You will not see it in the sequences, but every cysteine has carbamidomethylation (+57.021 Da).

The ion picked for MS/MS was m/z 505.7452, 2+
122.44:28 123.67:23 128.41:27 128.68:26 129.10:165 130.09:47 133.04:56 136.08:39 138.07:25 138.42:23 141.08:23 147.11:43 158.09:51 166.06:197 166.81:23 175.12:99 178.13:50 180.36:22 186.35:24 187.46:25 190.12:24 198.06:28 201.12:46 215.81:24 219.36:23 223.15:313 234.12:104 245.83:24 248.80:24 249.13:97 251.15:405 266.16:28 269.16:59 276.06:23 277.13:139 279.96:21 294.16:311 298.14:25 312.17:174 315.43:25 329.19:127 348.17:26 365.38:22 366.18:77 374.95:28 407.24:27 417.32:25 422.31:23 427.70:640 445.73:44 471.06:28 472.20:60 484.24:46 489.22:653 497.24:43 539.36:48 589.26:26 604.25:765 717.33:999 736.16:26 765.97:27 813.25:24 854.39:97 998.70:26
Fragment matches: 175.12 -> y1 | 329.19 -> y3 | 489.22 -> y4 | 604.25 -> y5 | 717.33 -> y6 | 854.39 -> y7 | 427.70 -> y7²⁺ | 294.16 -> b2 | 407.24 -> b3 | 158.09 -> y1-NH3 | 312.17 -> y3-NH3 | 472.20 -> y4-NH3 | 129.10 -> a1 | 266.16 -> a2 | 497.24 -> precursor-NH3²⁺ | 223.15 -> int HL-CO | 251.15 -> int HL | 276.06 -> int DC | 366.18 -> int HLD | 133.04 -> C(cam) immonium
Proposed sequence: [Carbamyl]-IHLDCPGR
Estimated probability: 0.99
PTMs: carbamylation on the N-terminus
Theoretical neutral mass: 1009.4763 Da
Error: -0.5 ppm
Bonds covered: 6 of 7
Taxon: Homo sapiens
Measured neutral mass: 1009.476 Da

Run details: The material is from Homo sapiens. Experimental condition: clinical group: histologically normal; time: adult; material: heart; extract: basic reversed-phase peptide fractionation; method: basic reversed-phase fractionation, LTQ Orbitrap Elite; fraction: 18. The enzyme used for digestion was trypsin. Note that fragmentation was by HCD.